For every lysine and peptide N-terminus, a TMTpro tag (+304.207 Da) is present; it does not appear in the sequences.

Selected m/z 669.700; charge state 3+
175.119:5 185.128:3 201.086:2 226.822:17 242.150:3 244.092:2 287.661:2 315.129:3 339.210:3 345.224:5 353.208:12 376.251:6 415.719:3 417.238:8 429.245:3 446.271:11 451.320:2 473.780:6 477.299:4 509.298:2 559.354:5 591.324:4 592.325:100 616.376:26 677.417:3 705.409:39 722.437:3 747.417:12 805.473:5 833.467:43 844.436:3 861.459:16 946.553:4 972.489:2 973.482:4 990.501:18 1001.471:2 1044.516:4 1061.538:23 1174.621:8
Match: ATDIQLAENMGITGLR
Probability: 0.99
Monoisotopic mass: 2006.0791 Da
Explained intensity: 85%
Cleavages seen: 14 of 15
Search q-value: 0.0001
Neutral mass: 2006.078 Da
Marked peaks: 175.119 = y1, 345.224 = y3, 446.271 = y4, 559.354 = y5, 616.376 = y6, 747.417 = y7, 861.459 = y8, 990.501 = y9, 1061.538 = y10, 1174.621 = y11, 376.251 = b1, 477.299 = b2, 592.325 = b3, 705.409 = b4, 833.467 = b5, 946.553 = b6, 429.245 = y4-NH3, 844.436 = y8-NH3, 972.489 = y9-H2O, 973.482 = y9-NH3, 1044.516 = y10-NH3, 677.417 = a4, 805.473 = a5, 185.128 = internal-LA, 201.086 = internal-AE, 242.150 = internal-IQ, 244.092 = internal-EN, 315.129 = internal-AEN

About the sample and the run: Protease for the digest: trypsin. Acquisition was done on Orbitrap Fusion Lumos.